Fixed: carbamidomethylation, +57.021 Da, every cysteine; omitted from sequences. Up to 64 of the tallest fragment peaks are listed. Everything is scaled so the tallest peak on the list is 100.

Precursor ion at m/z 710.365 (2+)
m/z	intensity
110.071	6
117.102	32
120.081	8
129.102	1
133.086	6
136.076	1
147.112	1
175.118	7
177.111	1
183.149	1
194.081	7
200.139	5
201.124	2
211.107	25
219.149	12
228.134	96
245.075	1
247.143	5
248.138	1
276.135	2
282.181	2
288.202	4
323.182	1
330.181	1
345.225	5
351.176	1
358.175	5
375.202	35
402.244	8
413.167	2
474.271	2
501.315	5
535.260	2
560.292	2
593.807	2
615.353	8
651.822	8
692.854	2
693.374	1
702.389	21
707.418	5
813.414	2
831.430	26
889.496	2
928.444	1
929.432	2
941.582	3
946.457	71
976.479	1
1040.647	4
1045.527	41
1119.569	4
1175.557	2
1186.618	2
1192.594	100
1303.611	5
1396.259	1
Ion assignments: 175.118: y1, 288.202: y2, 402.244: y3, 501.315: y4, 615.353: y5, 702.389: y6, 831.430: y7, 946.457: y8, 1045.527: y9, 1192.594: y10, 228.134: b2, 375.202: b3, 474.271: b4, 813.414: y7-H2O, 928.444: y8-H2O, 929.432: y8-NH3, 1175.557: y10-NH3, 651.822: y11-H2O²⁺, 211.107: b2-NH3, 358.175: b3-NH3, 200.139: a2, 219.149: int(FV-CO), 245.075: int(DE), 247.143: int(FV), 248.138: int(QF-CO), 276.135: int(QF), 120.081: imm F
Match: VQFVDESNVNIR (prob. 99%)
Modifications: none
Formula: C61H98N18O21
Matched intensity: 82%
Cleavages seen: 10 of 11
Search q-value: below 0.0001
Protein: Alpha-2-macroglobulin receptor-associated protein (NEZAVI_LOCUS9666, A0A9P0HDL6)
Residues: 43-54
Measured neutral mass: 1418.715 Da
Residues the ladder does not order: V1-Q2

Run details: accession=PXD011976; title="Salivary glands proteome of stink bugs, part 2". Material from Nezara viridula was analysed. The sample: material: salivary glands; sex and stage: mature female; extract: soluble protein extract, trypsin digest. Proteolysis: trypsin. The mass spectrometer was Q Exactive Plus.